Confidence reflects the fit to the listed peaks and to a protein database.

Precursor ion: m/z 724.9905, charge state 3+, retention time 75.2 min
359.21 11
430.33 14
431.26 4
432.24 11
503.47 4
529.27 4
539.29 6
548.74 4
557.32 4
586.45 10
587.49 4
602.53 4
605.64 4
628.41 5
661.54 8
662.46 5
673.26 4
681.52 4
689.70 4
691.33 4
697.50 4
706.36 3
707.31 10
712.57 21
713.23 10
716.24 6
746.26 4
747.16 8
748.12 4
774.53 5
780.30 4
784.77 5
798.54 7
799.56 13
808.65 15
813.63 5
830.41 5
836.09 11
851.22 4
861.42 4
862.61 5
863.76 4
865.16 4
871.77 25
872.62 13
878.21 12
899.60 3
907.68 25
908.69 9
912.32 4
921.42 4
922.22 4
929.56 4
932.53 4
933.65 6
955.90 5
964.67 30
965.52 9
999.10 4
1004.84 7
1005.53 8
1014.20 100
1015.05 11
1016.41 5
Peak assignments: 432.24 is y4 | 861.42 is y8 | 932.53 is y9 +A | 697.50 is y13(2+) | 878.21 is y16(2+) +PYT | 921.42 is y17(2+) +S | 780.30 is b7 | 851.22 is b8 +A | 836.09 is b15(2+) | 871.77 is b16(2+) +A | 964.67 is b18(2+) +DA | 1014.20 is b19(2+) +V | 713.23 is b13-H2O(2+) or y7-NH3
Likeliest peptide: DESSPYTAMQMAMQVADAVK
Probability: 99%
Precursor error: -1.9 ppm
Share of listed intensity explained: 39%
Bond coverage: 10 of 19
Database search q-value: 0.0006
Precursor neutral mass: 2171.950 Da
Order taken from the database: D1-S3, P5-T7, M9-M11, M13-V15, D17-A18

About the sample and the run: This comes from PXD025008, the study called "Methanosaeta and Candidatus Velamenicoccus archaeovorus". Conditions of this sample: run type: fraction series; organism: Methanosaeta and Candidatus Velamenicoccus archaeovorus (enrichment culture); material: cells; medium: methanogenic medium with limonene as carbon source; fraction: gel slice 10. The peptides come from proteins digested with trypsin. Spectra from LTQ Orbitrap Velos, fragmentation method CID. Fragment tolerance: 0.5 m/z.